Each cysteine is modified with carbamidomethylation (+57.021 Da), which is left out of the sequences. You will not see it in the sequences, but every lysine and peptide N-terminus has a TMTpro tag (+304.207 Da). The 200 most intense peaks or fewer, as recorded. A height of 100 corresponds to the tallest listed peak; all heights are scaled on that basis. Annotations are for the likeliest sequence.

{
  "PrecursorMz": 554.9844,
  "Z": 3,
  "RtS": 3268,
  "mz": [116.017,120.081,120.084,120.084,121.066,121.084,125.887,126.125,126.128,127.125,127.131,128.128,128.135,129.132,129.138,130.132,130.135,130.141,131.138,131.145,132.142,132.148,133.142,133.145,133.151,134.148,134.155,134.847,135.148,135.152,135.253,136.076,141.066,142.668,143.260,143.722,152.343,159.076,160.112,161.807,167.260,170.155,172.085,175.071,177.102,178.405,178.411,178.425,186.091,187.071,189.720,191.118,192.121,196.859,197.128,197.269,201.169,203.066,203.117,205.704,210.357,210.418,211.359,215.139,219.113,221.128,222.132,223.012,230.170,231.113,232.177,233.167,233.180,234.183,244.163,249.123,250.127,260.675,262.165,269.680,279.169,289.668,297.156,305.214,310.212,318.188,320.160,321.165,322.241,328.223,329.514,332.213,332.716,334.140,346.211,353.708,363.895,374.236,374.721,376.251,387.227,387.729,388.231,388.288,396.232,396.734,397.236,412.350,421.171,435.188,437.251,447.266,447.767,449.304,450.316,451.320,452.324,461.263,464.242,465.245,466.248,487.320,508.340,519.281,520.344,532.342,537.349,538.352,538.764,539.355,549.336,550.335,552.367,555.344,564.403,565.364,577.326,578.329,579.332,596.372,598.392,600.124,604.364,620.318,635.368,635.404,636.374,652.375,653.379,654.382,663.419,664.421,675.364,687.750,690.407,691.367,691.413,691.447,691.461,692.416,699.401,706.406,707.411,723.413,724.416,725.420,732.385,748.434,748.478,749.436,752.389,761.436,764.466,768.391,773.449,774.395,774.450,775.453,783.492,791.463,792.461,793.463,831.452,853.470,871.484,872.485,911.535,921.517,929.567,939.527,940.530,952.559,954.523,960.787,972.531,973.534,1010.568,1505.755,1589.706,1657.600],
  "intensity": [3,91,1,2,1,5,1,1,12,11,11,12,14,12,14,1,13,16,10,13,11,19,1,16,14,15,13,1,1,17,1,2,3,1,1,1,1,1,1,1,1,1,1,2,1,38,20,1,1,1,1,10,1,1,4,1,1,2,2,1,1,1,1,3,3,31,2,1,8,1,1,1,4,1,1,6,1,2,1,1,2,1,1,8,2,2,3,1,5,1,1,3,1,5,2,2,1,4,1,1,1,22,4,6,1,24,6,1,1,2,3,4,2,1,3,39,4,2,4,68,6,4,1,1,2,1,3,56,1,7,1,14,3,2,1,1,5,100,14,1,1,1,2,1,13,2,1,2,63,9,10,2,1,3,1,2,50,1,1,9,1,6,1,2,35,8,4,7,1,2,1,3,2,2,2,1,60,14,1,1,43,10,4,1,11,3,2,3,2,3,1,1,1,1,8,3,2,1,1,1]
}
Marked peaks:
451.32,y1 +K
538.35,y2 +S
269.68,y2++
653.38,y3 +D
724.42,y4 +A
871.48,y5 +F
972.53,y6 +T
465.25,b1 +C
578.33,b2 +L
691.41,b3 +I
792.46,b4 +T
939.53,b5 +F
1010.57,b6 +A
520.34,y2-H2O
260.68,y2-H2O++
635.37,y3-H2O
318.19,y3-H2O++
706.41,y4-H2O
353.71,y4-H2O++
853.47,y5-H2O
954.52,y6-H2O
774.45,b4-H2O
921.52,b5-H2O
437.25,a1
550.34,a2
663.42,a3
764.47,a4
911.54,a5
159.08,int. AD-CO
175.07,int. DS-CO
187.07,int. AD
191.12,int. FA-CO
197.13,int. IT-H2O
203.07,int. DS
215.14,int. IT
219.11,int. FA
221.13,int. TF-CO
231.11,int. TF-H2O
249.12,int. TF
310.21,int. LIT-H2O
320.16,int. TFA
328.22,int. LIT
334.14,int. FAD
421.17,int. FADS
435.19,int. TFAD
120.08,immonium F
305.21,tag ion
126.13,reporter
126.13,reporter
127.13,reporter
127.13,reporter
128.13,reporter
128.14,reporter
129.13,reporter
129.14,reporter
130.13,reporter
130.14,reporter
130.14,reporter
131.14,reporter
131.15,reporter
132.14,reporter
132.15,reporter
133.14,reporter
133.15,reporter
133.15,reporter
134.15,reporter
134.16,reporter
135.15,reporter
135.15,reporter
192.12,int. FA-CO isotope
222.13,int. TF-CO isotope
250.13,int. TF isotope
321.17,int. TFA isotope
452.32,y1 isotope
466.25,b1 isotope
539.36,y2 isotope
579.33,b2 isotope
636.37,y3-H2O isotope
654.38,y3 isotope
664.42,a3 isotope
692.42,b3 isotope
707.41,y4-H2O isotope
725.42,y4 isotope
775.45,b4-H2O isotope
793.46,b4 isotope
872.49,y5 isotope
940.53,b5 isotope
973.53,y6 isotope
Putative IDs: {"CLITFADSK": "high"}
Monoisotopic mass: 1661.9308 Da | Organism: Homo sapiens | Measured neutral mass: 1661.931 Da | Order not shown by the fragments: none

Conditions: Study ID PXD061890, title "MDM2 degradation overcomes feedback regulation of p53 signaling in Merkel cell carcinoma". This sample is of Homo sapiens origin. The digestion used trypsin. Spectra from Orbitrap Fusion Lumos, fragmentation method HCD.